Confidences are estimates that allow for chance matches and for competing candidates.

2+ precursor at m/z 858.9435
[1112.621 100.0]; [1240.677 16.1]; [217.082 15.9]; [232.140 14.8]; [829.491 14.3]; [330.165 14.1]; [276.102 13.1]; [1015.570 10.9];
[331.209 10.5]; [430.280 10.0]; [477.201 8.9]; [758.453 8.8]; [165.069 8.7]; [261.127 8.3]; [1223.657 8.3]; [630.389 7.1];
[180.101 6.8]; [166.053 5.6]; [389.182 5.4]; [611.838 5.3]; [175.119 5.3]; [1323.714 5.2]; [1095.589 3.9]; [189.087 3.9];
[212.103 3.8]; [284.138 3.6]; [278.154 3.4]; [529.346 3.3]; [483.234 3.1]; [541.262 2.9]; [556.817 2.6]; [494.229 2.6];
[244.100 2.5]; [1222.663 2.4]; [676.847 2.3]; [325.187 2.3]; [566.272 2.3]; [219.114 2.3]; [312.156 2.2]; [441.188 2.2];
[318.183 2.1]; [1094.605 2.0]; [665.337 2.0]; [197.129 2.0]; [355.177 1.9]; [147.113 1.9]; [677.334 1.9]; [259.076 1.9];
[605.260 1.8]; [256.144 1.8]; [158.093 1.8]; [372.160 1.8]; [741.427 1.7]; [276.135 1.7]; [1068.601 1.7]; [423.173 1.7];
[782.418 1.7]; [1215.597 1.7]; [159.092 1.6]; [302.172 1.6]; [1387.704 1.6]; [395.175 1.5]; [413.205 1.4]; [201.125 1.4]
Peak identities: 158.093 -> y1-NH3, 159.092 -> imm W, 175.119 -> y1, 189.087 -> a2, 201.125 -> int TV, 217.082 -> b2, 232.140 -> y2, 256.144 -> int PW-CO, 261.127 -> int IM[Oxidation], 276.102 -> int M[Oxidation]Q, 284.138 -> int PW, 302.172 -> a3, 312.156 -> b3-H2O, 330.165 -> b3, 331.209 -> y3, 355.177 -> int PWA, 389.182 -> int IM[Oxidation]Q, 413.205 -> b4-CH4SO, 430.280 -> y4, 477.201 -> b4, 483.234 -> int QPWA, 529.346 -> y5, 541.262 -> b5-CH4SO, 556.817 -> y10++, 605.260 -> b5, 611.838 -> y11-H2O++, 630.389 -> y6, 741.427 -> y7-NH3, 758.453 -> y7, 829.491 -> y8, 1015.570 -> y9, 1094.605 -> y10-H2O, 1095.589 -> y10-NH3, 1112.621 -> y10, 1222.663 -> y11-H2O, 1223.657 -> y11-NH3, 1240.677 -> y11, 1323.714 -> y12-CH4SO, 1387.704 -> y12
Call: SEIM[Oxidation]QPWAQTVVVGR
Estimated confidence: almost certain, 99%
Elemental formula: C75H121N21O23S
Cleavages seen: 13 of 14
Protein: Acetyl-CoA carboxylase 1 (ACACA, Q13085)
Precursor neutral mass: 1715.872 Da
Peptide ends: one end was not made by the enzyme
Residues whose order the peaks leave open: S1-E2

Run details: The sample derives from Homo sapiens. Recorded for this sample: strain: A549; material: cells; extract: streptavidin pull-down of biotinylated proteins. The proteins were cleaved with trypsin. For these measurements the instrument was Q Exactive HF and fragmentation was done by HCD.